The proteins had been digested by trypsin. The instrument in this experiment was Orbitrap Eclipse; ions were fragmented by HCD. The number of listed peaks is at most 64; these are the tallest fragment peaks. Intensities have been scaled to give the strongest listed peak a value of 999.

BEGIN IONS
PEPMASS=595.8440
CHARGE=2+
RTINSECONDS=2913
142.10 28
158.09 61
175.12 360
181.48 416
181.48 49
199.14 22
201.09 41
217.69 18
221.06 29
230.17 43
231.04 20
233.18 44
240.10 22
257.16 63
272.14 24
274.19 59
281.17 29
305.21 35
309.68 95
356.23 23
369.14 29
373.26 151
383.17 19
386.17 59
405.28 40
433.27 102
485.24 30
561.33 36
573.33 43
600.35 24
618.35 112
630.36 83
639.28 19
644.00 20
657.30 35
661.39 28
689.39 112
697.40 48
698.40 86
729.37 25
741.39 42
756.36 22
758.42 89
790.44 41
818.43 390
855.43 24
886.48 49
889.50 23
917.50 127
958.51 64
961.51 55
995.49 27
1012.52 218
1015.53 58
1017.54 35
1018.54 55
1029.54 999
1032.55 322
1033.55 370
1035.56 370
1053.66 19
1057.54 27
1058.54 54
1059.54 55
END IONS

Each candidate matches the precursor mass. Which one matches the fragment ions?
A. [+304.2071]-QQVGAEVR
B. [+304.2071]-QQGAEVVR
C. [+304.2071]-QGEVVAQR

Choice B, [+304.2071]-QQGAEVVR. Count the b and y ions that match: 7 for A, 12 for B and 3 for C.

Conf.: very high, 99%
Interpreted peaks: 158.09 is y1-NH3, 175.12 is y1, 257.16 is y2-NH3, 274.19 is y2, 305.21 is intact tag, 356.23 is y3-NH3, 373.26 is y3, 386.17 is QGAE internal, 405.28 is a1, 433.27 is b1, 561.33 is b2, 573.33 is y5, 600.35 is b3-H2O, 618.35 is b3, 630.36 is y6, 661.39 is a4, 689.39 is b4, 741.39 is y7-NH3, 758.42 is y7, 790.44 is a5, 818.43 is b5, 889.50 is a6, 917.50 is b6